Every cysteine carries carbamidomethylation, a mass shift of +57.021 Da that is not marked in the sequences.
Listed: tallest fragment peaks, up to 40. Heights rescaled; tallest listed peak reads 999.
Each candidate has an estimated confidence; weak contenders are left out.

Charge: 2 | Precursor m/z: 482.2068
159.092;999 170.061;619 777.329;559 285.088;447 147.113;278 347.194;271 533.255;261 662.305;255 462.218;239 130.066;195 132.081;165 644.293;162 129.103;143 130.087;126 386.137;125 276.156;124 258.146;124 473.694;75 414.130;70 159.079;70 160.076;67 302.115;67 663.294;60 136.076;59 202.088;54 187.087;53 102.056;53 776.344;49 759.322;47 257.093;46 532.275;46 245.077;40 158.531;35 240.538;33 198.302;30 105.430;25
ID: WDEAN(deam)AEK, secure, 99%
Modified residues: deamidation on N5; Calculated monoisotopic mass: 962.3981 Da; Precursor error: +0.9 ppm; Explained intensity: 63%; Protein: Oxysterol-binding protein 1 (OSBP, P22059); Species: Homo sapiens; Observed mass: 962.399 Da; Stretches of unproven order: none
What each peak is:
  102.056 imm. E
  129.103 y1-H2O
  130.087 y1-NH3
  147.113 y1
  159.092 imm. W
  245.077 int DE
  258.146 y2-H2O
  276.156 y2
  302.115 b2
  347.194 y3
  462.218 y4
  473.694 p-NH3²⁺
  533.255 y5
  644.293 y6-H2O
  662.305 y6
  759.322 y7-H2O
  777.329 y7

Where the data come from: Biological source: Homo sapiens. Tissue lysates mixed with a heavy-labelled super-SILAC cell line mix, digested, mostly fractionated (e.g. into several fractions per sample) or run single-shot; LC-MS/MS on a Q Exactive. Conditions of this sample: material: cell line. Proteins were cut into peptides with trypsin. For these spectra the fragmentation method was HCD.